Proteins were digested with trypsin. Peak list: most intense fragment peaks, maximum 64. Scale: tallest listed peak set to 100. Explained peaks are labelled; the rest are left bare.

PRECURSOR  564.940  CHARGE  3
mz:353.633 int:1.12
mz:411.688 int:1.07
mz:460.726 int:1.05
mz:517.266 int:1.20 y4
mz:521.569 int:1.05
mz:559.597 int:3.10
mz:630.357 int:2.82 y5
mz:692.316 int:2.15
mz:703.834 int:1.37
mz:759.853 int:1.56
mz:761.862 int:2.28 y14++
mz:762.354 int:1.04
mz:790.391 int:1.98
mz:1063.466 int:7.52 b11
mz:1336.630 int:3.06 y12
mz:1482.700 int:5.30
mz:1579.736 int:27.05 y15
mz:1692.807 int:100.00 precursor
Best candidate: LGGENGIGIVDIVENR plus a calcium ion in place of two protons (+37.947 Da), site not determined (confidence 40%); or anything else (confidence 60%)
Measured neutral mass: 1691.798 Da